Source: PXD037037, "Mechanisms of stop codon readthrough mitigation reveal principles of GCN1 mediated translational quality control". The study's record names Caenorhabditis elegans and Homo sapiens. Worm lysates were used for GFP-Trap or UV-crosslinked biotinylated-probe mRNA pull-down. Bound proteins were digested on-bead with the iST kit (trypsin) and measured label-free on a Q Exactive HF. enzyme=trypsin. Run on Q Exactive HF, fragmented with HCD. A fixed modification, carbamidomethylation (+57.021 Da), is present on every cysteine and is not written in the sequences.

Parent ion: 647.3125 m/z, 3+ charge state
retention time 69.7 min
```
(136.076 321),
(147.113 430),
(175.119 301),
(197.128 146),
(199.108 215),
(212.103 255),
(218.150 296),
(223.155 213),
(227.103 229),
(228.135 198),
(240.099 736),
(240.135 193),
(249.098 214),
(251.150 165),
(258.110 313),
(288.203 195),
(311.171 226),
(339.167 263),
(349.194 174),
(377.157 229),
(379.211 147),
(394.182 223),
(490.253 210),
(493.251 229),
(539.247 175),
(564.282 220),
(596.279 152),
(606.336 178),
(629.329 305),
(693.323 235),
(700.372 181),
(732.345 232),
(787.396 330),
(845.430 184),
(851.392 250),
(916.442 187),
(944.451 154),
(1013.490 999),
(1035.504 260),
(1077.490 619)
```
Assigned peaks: y1 +R (175.119) | y4 +ELM(ox) (564.282) | y5 +E (693.323) | y7 +SA (851.392) | y9 +PE (1077.490) | y9++ (539.247) | b2 +EQ (258.110) | y5-CH4SO (629.329) | y7-CH4SO (787.396) | y8-CH4SO (916.442) | y9-CH4SO (1013.490) | b2-H2O (240.099) | b3-H2O (339.167) | b6-H2O (732.345) | b7-H2O (845.430) | internal QHI (379.211) | internal QQH (394.182) | internal VQQH (493.251)
Top hit: EQVQQHIPESAEELM(ox)R (fairly high, 90%)
Chemical formula: C80H130N24O30S
Calculated monoisotopic mass: 1938.9105 Da
Backbone bonds with an ion: 6 of 15
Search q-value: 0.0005
Source protein: Copine family protein 1 (cpna-1, H2KYS8)
Location: 83-98
Taxon: Caenorhabditis elegans
Residues the ladder does not order: E1-Q2, V3-I7, P8-E9, S10-A11, E13-M15